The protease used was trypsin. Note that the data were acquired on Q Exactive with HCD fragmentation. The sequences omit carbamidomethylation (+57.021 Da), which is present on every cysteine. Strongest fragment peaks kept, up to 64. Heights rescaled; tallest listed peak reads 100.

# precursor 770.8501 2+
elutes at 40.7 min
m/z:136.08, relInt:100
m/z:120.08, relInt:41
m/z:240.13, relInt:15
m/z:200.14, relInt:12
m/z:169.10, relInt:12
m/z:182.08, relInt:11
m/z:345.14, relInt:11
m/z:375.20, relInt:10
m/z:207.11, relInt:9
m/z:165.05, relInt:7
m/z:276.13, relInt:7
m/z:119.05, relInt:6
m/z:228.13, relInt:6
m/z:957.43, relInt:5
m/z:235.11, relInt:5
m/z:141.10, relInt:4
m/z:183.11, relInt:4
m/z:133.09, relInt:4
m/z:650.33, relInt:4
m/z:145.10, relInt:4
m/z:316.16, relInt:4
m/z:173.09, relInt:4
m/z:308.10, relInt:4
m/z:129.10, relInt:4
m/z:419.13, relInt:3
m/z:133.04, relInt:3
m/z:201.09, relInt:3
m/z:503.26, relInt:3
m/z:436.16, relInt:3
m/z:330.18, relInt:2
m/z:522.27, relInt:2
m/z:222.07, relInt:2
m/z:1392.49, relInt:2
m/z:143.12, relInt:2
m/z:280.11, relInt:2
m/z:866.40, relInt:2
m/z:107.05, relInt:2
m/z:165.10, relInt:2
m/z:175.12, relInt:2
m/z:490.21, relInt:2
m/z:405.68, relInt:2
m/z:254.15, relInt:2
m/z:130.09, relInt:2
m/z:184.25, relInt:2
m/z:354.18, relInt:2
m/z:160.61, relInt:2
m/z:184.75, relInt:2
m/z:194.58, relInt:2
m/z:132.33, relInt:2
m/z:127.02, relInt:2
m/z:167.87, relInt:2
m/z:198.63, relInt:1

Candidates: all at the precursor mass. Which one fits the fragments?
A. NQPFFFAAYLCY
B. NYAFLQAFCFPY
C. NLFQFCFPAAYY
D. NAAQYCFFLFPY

Result: C, NLFQFCFPAAYY. b and y ion matches: 1 for A, 1 for B, 7 for C and 1 for D.

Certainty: almost certain, 99%
Identified fragments:
182.08	y1
345.14	y2
228.13	b2
375.20	b3
503.26	b4
650.33	b5
957.43	b7
200.14	a2
141.10	int PA-CO
169.10	int PA
207.11	int AY-CO
235.11	int AY
240.13	int PAA
276.13	int FQ
280.11	int FC-CO
308.10	int FC
316.16	int FPA
436.16	int QFC
120.08	immonium F
133.04	immonium C(cam)
136.08	immonium Y